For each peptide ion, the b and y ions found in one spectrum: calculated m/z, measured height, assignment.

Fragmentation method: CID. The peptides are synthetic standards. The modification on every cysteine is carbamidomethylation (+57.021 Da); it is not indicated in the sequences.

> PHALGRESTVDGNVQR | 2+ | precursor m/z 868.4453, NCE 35
303.1775: 1 y2
306.1561: 1 b3
402.2459: 1 y3
419.2401: 1 b4
476.2616: 1 b5
488.2463: 1 y9 2+
516.2889: 1 y4
573.3104: 94 y5
582.2938: 1 b11 2+
610.8046: 1 b12 2+
630.8182: 1 y11 2+
632.3627: 4 b6
659.3289: 2 y12 2+
688.3373: 4 y6
717.3602: 2 b14 2+
751.3895: 5 y14 2+
761.4053: 4 b7
781.3895: 6 b15 2+
787.4057: 3 y7
819.9189: 2 y15 2+
848.4373: 2 b8
888.4534: 2 y8
949.4850: 1 b9
975.4854: 7 y9
1048.5535: 3 b10
1104.5280: 4 y10
1163.5803: 100 b11
1220.6018: 1 b12
1260.6292: 1 y11
1317.6505: 1 y12
1334.6448: 2 b13
1433.7131: 1 b14
1561.7717: 3 b15

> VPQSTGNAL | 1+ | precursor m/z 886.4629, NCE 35
317.1819: 1 y3
325.1870: 9 b3
374.2034: 1 y4
412.2191: 14 b4
475.2511: 6 y5
513.2667: 18 b5
562.2831: 17 y6
570.2882: 10 b6
684.3311: 54 b7
690.3417: 21 y7
755.3682: 100 b8
787.3945: 68 y8

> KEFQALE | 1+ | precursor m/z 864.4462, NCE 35
258.1448: 2 b2
261.1445: 1 y2
332.1816: 1 y3
405.2133: 5 b3
460.2402: 14 y4
533.2719: 7 b4
604.3090: 25 b5
607.3086: 7 y5
717.3930: 100 b6
736.3512: 2 y6

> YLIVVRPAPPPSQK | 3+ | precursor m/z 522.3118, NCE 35
230.1317: 1 y4 2+
275.1714: 1 y2
277.1547: 27 b2
327.1845: 2 y6 2+
362.2034: 1 y3
372.7420: 4 b6 2+
390.2387: 8 b3
411.2294: 2 y8 2+
421.2683: 1 b7 2+
456.7869: 3 b8 2+
459.2562: 1 y4
489.2800: 5 y9 2+
489.3072: 5 b4
505.3133: 1 b9 2+
538.8142: 19 y10 2+
553.8397: 1 b10 2+
556.3090: 1 y5
588.3484: 58 y11 2+
588.3755: 58 b5
602.3661: 1 b11 2+
644.8904: 100 y12 2+
653.3617: 2 y6
701.4324: 5 y13 2+
709.9114: 1 b13 2+
724.3988: 1 y7
744.4767: 1 b6
821.4516: 4 y8
841.5294: 1 b7
912.5665: 1 b8

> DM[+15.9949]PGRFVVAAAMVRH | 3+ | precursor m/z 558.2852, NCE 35
156.0768: 1 y1
206.1268: 1 y3 2+
263.0696: 5 b2
271.6470: 3 y4 2+
287.1261: 1 b5 2+
307.1656: 4 y5 2+
312.1779: 7 y2
342.6841: 5 y6 2+
360.1224: 1 b3
360.6603: 1 b6 2+
378.2027: 9 y7 2+
410.1945: 8 b7 2+
411.2463: 21 y3
417.1439: 3 b4
427.7369: 12 y8 2+
459.7287: 15 b8 2+
495.2473: 24 b9 2+
530.7659: 31 b10 2+
542.2867: 26 y4
550.8053: 2 y10 2+
566.2844: 8 b11 2+
573.2449: 3 b5
613.3239: 24 y5
631.8046: 4 b12 2+
657.3666: 5 y12 2+
681.3389: 9 b13 2+
684.3610: 20 y6
705.8930: 37 y13 2+
720.3134: 3 b6
755.3981: 15 y7
759.3894: 100 b14 2+
779.4107: 1 y14 2+
819.3818: 6 b7
854.4665: 6 y8
918.4502: 5 b8
953.5349: 1 y9
989.4873: 3 b9
1060.5244: 1 b10
1100.6034: 1 y10
1131.5615: 2 b11
1256.7045: 1 y11
1262.6021: 1 b12
1361.6704: 1 b13

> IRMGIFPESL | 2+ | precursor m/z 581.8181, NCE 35
219.1339: 8 y2
270.1924: 6 b2
286.1729: 1 b5 2+
348.1765: 1 y3
359.7071: 1 b6 2+
401.2329: 1 b3
408.2335: 3 b7 2+
445.2293: 72 y4
458.2544: 1 b4
472.7548: 6 b8 2+
516.2708: 30 b9 2+
525.2761: 1 y9 2+
571.3384: 37 b5
592.2977: 28 y5
705.3818: 1 y6
718.4069: 100 b6
762.4033: 2 y7
815.4597: 2 b7
893.4437: 9 y8
944.5023: 22 b8
1031.5343: 4 b9
1049.5448: 1 y9

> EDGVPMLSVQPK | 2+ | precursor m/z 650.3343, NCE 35
244.1656: 2 y2
245.0768: 1 b2
302.0983: 3 b3
372.2242: 2 y3
401.1667: 17 b4
450.2546: 19 y8 2+
471.2926: 1 y4
498.2195: 1 b5
499.7888: 1 y9 2+
528.2995: 1 y10 2+
558.3246: 8 y5
585.8130: 1 y11 2+
629.2599: 1 b6
671.4086: 3 y6
742.3440: 2 b7
802.4492: 1 y7
829.3760: 1 b8
899.5019: 100 y8
928.4445: 1 b9
998.5703: 1 y9
1055.5918: 1 y10
1056.5031: 2 b10
1153.5558: 1 b11
1170.6188: 1 y11